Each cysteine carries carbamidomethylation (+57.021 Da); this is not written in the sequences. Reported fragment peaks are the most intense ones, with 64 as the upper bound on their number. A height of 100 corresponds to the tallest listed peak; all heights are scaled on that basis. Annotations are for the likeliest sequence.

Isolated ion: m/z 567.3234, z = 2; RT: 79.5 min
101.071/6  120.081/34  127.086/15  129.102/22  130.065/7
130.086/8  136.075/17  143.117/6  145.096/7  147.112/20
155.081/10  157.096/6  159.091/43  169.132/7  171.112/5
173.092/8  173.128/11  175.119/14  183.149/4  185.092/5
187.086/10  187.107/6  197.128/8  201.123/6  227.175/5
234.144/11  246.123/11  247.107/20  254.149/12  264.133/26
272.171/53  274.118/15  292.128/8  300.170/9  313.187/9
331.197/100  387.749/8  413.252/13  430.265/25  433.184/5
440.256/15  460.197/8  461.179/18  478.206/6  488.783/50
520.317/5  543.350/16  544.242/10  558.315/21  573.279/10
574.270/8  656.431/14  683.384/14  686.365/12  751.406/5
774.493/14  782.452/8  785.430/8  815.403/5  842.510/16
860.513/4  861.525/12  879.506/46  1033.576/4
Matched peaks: 147.112 [y1 +K], 234.144 [y2 +S], 331.197 [y3 +P], 430.265 [y4 +V], 543.350 [y5 +I], 656.431 [y6 +I], 842.510 [y7 +W], 292.128 [b2 +QY], 478.206 [b3 +W], 129.102 [y1-H2O], 130.086 [y1-NH3], 313.187 [y3-H2O], 274.118 [b2-H2O], 460.197 [b3-H2O], 461.179 [b3-NH3], 573.279 [b4-H2O], 574.270 [b4-NH3], 686.365 [b5-H2O], 785.430 [b6-H2O], 101.071 [a1], 264.133 [a2], 558.315 [precursor-H2O^2+], 157.096 [internal PS-CO], 169.132 [internal VP-CO], 185.092 [internal PS], 197.128 [internal VP], 227.175 [internal II], 300.170 [internal WI], 413.252 [internal WII], 136.075 [Imm-Y], 159.091 [Imm-W]
Suggested sequence: QYWIIVPSK [0.99]
Modified residues: none | Chemical formula: C56H84N12O13 | Bonds covered: 7 of 8 | Observed mass: 1132.632 Da

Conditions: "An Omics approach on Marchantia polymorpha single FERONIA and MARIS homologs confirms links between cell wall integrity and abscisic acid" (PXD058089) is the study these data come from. Sample source (organism): Marchantia polymorpha. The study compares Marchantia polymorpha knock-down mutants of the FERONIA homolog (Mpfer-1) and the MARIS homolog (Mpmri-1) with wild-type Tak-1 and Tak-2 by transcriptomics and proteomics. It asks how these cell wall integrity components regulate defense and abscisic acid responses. Experimental condition: run type: fraction series; material: thallus with rhizoids; pooled conditions: Tak-1, Tak-2, Mpfer-1, Mpmri-1; extract: strong cation exchange fractionation; fraction: SCX fraction 8. The proteins had been digested by trypsin. Run on Q Exactive Plus, fragmented with HCD.